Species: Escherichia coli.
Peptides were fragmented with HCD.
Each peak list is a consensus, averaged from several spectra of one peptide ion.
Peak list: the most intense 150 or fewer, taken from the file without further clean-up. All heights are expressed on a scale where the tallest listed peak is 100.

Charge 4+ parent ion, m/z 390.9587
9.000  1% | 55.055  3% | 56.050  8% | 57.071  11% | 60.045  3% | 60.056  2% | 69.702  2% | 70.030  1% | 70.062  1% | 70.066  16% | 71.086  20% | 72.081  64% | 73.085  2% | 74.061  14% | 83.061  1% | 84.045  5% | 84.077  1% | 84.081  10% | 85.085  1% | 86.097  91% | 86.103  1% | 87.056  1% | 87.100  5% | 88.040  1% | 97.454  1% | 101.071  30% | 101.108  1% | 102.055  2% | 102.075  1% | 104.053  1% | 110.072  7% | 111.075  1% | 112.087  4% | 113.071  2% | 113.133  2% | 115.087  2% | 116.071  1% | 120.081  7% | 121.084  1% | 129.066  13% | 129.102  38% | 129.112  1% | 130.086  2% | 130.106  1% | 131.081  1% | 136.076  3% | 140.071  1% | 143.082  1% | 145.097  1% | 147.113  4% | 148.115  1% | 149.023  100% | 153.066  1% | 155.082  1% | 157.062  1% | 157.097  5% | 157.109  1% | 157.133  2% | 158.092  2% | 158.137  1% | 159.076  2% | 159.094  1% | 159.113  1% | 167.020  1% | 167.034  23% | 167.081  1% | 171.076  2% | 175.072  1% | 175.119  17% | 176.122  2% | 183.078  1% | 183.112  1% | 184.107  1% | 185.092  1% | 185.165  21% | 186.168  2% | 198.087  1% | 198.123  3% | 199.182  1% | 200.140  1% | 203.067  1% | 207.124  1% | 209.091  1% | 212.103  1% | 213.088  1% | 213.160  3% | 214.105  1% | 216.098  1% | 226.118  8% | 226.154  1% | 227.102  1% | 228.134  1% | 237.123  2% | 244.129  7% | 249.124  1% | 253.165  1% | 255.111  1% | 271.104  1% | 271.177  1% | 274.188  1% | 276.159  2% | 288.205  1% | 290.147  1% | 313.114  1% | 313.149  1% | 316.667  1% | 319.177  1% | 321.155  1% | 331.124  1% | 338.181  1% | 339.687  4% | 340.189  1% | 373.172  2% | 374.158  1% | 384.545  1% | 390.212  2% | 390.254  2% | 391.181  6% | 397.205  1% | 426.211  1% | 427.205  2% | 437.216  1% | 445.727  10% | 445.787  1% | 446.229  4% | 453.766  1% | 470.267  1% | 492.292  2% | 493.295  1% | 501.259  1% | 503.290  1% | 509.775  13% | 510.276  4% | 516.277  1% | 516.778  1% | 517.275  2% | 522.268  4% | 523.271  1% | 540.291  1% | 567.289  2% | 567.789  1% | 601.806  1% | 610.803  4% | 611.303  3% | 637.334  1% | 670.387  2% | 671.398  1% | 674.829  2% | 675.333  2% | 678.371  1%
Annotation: y1 +R = 175.119 | y2 +Y = 338.181 | y4 +PS = 522.268 | y5 +R = 678.371 | y5²⁺ = 339.687 | y6²⁺ +D = 397.205 | y7²⁺ +P = 445.727 | y8²⁺ +K = 509.775 | y9²⁺ +D = 567.289 | y10²⁺ +S = 610.803 | y12²⁺ +GA = 674.829 | b2 +LV = 213.160 | y1-H2O = 157.109 | y1-NH3 = 158.092 | y2-NH3 = 321.155 | y7-NH3²⁺ = 437.216 | y8-NH3²⁺ = 501.259 | a2 = 185.165 | int(GA-CO) = 101.071 | int(GA) = 129.066 | int(VG-CO) = 129.102 | int(AS-CO) = 131.081 | int(VG) = 157.097 | int(AS) = 159.076 | int(PS-H2O) = 167.081 | int(SD-CO) = 175.072 | int(PS) = 185.092 | int(GAS-H2O) = 198.087 | int(SD) = 203.067 | int(PD) = 213.088 | int(GAS) = 216.098 | int(KP) = 226.154 | int(VGA) = 228.134 | int(DK) = 244.129 | int(GASD) = 331.124 | S immonium = 60.045 | P immonium = 70.066 | V immonium = 72.081 | K-NH3 immonium = 84.081 | L/I immonium = 86.097 | D immonium = 88.040 | K immonium = 101.108 | R-NH3 immonium = 112.087 | R immonium = 129.112 | Y immonium = 136.076 | V immonium M+1 = 73.085 | K-NH3 immonium M+1 = 85.085 | L/I immonium M+1 = 87.100 | int(GA-CO) M+1 = 102.075 | int(VG-CO) M+1 = 130.106 | y1-NH3 M+1 = 159.094 | y1 M+1 = 176.122 | a2 M+1 = 186.168 | y5²⁺ M+1 = 340.189 | y7²⁺ M+1 = 446.229 | y8²⁺ M+1 = 510.276 | y4 M+1 = 523.271 | y9²⁺ M+1 = 567.789 | y10²⁺ M+1 = 611.303 | y12²⁺ M+1 = 675.333
Candidates, best first:
1. LVGASDKPDRPSYR (prob. 0.99)
Molecular formula: C67H109N21O22
Intensity explained: 59%
Cleavages seen: 10 of 13
Protein: Uncharacterized protein YccU (yccU, P75874)
Protein positions: 18-31
Protein's organism: Escherichia coli